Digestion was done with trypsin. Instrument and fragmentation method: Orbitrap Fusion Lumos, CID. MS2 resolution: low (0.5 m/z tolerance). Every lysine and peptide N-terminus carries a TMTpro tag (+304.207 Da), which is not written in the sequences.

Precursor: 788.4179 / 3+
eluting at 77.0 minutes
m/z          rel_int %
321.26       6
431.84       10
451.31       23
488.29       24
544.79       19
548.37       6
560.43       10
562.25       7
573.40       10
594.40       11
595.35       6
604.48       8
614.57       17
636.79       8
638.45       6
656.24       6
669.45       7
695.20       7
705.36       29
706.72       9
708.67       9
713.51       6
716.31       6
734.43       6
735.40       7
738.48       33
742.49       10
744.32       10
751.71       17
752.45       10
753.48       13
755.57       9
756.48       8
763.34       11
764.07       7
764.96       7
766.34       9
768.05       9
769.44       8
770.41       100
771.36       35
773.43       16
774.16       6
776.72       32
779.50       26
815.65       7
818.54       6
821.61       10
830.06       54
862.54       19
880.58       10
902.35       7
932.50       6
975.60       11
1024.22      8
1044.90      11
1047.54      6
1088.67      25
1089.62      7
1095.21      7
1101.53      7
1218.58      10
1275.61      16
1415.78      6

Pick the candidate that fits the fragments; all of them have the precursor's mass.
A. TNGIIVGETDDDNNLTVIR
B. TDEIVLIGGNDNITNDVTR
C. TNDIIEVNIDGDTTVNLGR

Result: B, TDEIVLIGGNDNITNDVTR. Series b and y, matched ions: 5 for A, 14 for B and 4 for C.

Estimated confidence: near certain, 99%
Fragment ions: 705.36 -> y_6+ | 818.54 -> y_7+ | 932.50 -> y_8+ | 1047.54 -> y_9+ | 1218.58 -> y_11+ | 1275.61 -> y_12+ | 638.45 -> y_12++ | 751.71 -> y_14++ | 763.34 -> b_4+ | 862.54 -> b_5+ | 431.84 -> b_5++ | 975.60 -> b_6+ | 488.29 -> b_6++ | 1088.67 -> b_7+ | 544.79 -> b_7++ | 716.31 -> b_11++ | 773.43 -> b_12++ | 830.06 -> b_13++ | 880.58 -> b_14++ | 1044.90 -> b_17++ | 1095.21 -> b_18++ | 742.49 -> y_14-H2O++ | 735.40 -> a_4+ | 1089.62 -> b_7+ isotope